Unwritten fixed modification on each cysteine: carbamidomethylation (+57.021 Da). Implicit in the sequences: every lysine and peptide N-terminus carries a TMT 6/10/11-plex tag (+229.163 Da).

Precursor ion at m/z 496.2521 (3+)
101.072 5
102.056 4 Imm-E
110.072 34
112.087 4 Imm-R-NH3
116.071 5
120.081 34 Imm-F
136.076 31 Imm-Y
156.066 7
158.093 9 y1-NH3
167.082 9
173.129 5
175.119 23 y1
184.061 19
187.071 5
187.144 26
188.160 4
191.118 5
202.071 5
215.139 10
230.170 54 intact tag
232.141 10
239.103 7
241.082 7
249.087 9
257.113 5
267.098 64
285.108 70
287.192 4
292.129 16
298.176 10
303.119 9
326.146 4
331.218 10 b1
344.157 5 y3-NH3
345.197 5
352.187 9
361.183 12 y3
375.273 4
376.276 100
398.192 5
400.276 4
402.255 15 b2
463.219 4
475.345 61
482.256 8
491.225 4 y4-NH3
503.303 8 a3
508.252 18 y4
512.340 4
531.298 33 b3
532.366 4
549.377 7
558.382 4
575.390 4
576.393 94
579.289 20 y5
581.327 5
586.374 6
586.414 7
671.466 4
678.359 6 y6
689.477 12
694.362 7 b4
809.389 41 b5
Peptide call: TAEYDVAFGER 0.99
Precursor error: +2.8 ppm; Cleavages seen: 9 of 10; Taxon: Mus musculus; Observed mass: 1485.734 Da

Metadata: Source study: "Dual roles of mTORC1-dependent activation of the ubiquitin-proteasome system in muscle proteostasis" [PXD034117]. Species sampled: Mus musculus. Recorded for this sample: material: skeletal muscle. Proteins were proteolysed with trypsin. The instrument was Q Exactive HF.